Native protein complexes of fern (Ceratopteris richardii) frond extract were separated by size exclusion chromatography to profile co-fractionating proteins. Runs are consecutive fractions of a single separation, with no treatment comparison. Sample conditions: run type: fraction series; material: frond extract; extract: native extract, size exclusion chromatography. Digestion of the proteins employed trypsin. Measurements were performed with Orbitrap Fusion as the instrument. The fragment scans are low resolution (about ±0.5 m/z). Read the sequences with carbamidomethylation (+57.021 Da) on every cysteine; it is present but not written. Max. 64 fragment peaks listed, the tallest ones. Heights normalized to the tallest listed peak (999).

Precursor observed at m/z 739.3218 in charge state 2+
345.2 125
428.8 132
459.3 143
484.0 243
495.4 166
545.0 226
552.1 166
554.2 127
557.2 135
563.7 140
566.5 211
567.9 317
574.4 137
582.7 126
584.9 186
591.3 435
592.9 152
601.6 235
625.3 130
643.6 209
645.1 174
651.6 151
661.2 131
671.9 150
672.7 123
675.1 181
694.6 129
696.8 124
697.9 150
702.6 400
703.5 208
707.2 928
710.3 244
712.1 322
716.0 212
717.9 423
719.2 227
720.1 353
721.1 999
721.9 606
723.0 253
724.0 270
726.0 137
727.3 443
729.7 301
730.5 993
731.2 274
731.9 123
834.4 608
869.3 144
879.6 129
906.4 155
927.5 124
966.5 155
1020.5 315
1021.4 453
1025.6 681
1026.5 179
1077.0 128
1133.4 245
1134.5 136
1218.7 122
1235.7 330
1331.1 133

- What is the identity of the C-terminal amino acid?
  Arginine [R].

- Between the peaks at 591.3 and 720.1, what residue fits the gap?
  Observed 128.8, residue mass 129.0, matched to glutamate (E).

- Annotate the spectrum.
  345.2 b3, 591.3 y5, 720.1 y6, 730.5 p-H2O²⁺, 834.4 y7, 869.3 b8-H2O, 927.5 b9-NH3, 1020.5 y9, 1133.4 y10, 1134.5 y10 M+1

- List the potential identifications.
  SQELSVNEGDDER
Confidence in the match: 0.98
Lower-ranked matches: none

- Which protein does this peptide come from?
  Proteasome activator subunit 4 (KP509_17G047600, A0A8T2SXY5), residues 1528 to 1540.

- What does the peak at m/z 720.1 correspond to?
  m/z 720.1 = y6; the last 6 residues (EGDDER), charge 1+.

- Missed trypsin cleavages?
  No, none.

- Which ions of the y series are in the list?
  y5, y6, y7, y9 and y10.